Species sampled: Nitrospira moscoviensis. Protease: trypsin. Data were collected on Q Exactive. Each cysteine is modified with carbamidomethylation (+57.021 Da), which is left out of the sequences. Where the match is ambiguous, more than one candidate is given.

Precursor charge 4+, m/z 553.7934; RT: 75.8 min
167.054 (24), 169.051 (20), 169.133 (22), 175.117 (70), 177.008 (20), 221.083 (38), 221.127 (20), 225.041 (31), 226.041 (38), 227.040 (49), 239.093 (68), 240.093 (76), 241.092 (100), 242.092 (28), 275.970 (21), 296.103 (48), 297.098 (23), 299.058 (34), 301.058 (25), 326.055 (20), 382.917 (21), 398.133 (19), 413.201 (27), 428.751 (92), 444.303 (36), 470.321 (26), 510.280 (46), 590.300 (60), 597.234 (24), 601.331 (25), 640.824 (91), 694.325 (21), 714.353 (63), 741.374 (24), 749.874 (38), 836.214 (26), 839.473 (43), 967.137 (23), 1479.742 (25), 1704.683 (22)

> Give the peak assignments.
175.12 = y1; 444.30 = y3; 428.75 = y7++; 510.28 = y8++; 590.30 = y9++; 640.82 = y10++; 714.35 = y11++; 749.87 = y12++; 601.33 = b5; 839.47 = y7-NH3; 741.37 = y12-NH3++; 413.20 = int(PVTD)

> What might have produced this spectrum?
MKVIEIAFTCYPVTDLRR, probability 0.99